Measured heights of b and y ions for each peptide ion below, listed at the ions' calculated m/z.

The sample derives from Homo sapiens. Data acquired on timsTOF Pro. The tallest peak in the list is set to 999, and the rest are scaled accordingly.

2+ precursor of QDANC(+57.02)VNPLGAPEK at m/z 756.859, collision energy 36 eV
276.155, 299 (y2)
315.130, 522 (b3)
373.208, 473 (y3)
429.173, 375 (b4)
444.245, 384 (y4)
501.267, 629 (y5)
589.203, 317 (b5)
614.351, 352 (y6)
688.272, 415 (b6)
711.404, 437 (y7)
802.315, 500 (b7)
825.446, 999 (y8)
924.515, 718 (y9)
1012.452, 446 (b9)
1069.473, 187 (b10)
1084.546, 330 (y10)
1140.510, 250 (b11)
1198.589, 214 (y11)
1269.626, 384 (y12)

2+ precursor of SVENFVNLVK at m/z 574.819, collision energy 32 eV
316.150, 999 (b3)
359.265, 603 (y3)
430.193, 603 (b4)
473.308, 637 (y4)
572.377, 731 (y5)
577.262, 557 (b5)
719.445, 483 (y6)
790.373, 503 (b7)
833.488, 899 (y7)
962.531, 932 (y8)

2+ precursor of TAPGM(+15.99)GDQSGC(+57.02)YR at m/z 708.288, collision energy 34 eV
770.325, 568 (y6)
885.352, 431 (y7)
918.362, 242 (b10)
942.373, 999 (y8)
1089.409, 841 (y9)
1243.483, 252 (y11)

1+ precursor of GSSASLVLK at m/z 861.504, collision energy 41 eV
359.265, 768 (y3)
472.349, 999 (y4)
503.246, 749 (b6)
559.381, 817 (y5)
602.314, 605 (b7)
715.398, 807 (b8)

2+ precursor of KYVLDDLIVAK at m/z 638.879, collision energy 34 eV
218.150, 859 (y2)
317.218, 496 (y3)
391.234, 527 (b3)
430.302, 759 (y4)
504.318, 511 (b4)
658.413, 488 (y6)
734.372, 426 (b6)
773.440, 999 (y7)
847.456, 635 (b7)
886.524, 480 (y8)
960.540, 418 (b8)
985.593, 805 (y9)
1059.609, 674 (b9)
1130.646, 85 (b10)
1148.656, 426 (y10)

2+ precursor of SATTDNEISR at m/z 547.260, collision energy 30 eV
618.321, 503 (y5)
733.348, 666 (y6)
834.395, 496 (y7)
935.443, 999 (y8)
1006.480, 67 (y9)

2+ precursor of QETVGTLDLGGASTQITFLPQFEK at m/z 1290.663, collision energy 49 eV
616.294, 328 (b6)
648.335, 999 (y5)
729.378, 707 (b7)
761.419, 328 (y6)
844.405, 489 (b8)
908.488, 452 (y7)
1009.535, 583 (y8)
1014.510, 438 (b10)
1122.619, 561 (y9)
1250.678, 430 (y10)
1351.726, 474 (y11)
1438.758, 387 (y12)

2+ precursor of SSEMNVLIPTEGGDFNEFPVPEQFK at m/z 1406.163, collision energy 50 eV
549.197, 243 (b5)
648.266, 232 (b6)
648.335, 460 (y5)
761.350, 350 (b7)
844.456, 300 (y7)
874.434, 999 (b8)
991.525, 266 (y8)
1120.567, 34 (y9)
1234.610, 281 (y10)

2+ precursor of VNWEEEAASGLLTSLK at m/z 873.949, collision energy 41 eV
400.198, 493 (b3)
448.277, 513 (y4)
529.241, 712 (b4)
561.361, 841 (y5)
658.283, 335 (b5)
674.445, 520 (y6)
731.466, 609 (y7)
787.326, 540 (b6)
818.498, 452 (y8)
889.535, 999 (y9)
929.400, 383 (b8)
960.572, 712 (y10)
1073.453, 678 (b10)
1089.615, 609 (y11)
1186.537, 322 (b11)
1218.658, 479 (y12)
1347.700, 575 (y13)
1533.780, 226 (y14)